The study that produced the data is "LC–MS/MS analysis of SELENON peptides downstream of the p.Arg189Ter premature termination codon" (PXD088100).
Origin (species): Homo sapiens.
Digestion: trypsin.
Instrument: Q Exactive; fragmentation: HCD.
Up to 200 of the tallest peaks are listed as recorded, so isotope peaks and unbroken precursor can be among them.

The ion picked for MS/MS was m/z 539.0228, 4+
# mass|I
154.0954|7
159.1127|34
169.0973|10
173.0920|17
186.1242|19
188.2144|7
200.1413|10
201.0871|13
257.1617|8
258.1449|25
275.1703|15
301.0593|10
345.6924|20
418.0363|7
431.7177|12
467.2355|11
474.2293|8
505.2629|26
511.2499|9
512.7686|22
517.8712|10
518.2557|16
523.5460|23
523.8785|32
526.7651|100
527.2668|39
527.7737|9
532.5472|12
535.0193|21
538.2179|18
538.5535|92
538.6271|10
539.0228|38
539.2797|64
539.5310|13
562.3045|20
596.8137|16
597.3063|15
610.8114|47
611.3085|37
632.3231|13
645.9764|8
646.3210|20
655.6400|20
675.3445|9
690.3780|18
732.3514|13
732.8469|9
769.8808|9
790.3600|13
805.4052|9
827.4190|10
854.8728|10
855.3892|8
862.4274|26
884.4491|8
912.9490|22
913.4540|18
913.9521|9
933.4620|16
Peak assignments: y2 (275.1703), y4 (505.2629), y6 (690.3780), y6²⁺ (345.6924), y7 (805.4052), y8 (862.4274), y8²⁺ (431.7177), y9 (933.4620), y9²⁺ (467.2355), y20²⁺ (884.4491), y21²⁺ (912.9490), b2 (200.1413), b10 (827.4190), b13²⁺ (526.7651), b15²⁺ (610.8114), b16²⁺ (646.3210), b18²⁺ (732.3514), y2-H2O (257.1617), y2-NH3 (258.1449), b13-NH3²⁺ (518.2557), p⁴⁺ (539.0228), int. AP (169.0973), int. AE-CO (173.0920), int. GK (186.1242), int. AE (201.0871), b13²⁺ isotope (527.2668), b13²⁺ 2nd isotope (527.7737), b15²⁺ isotope (611.3085), b18²⁺ isotope (732.8469), y21²⁺ isotope (913.4540), y21²⁺ 2nd isotope (913.9521)
Proposed peptide: KAEGGGGGGRPGAPAAGDGKTEQK - high, 90%
Modified residues: none; Molecular formula: C87H145N31O33; Calculated monoisotopic mass: 2152.0621 Da; Error: -0.0 ppm; Explained intensity: 55%; Backbone bonds with an ion: 11 of 23; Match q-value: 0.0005; Source protein: Heterogeneous nuclear ribonucleoprotein U (HNRNPU, Q00839); Taxon: Homo sapiens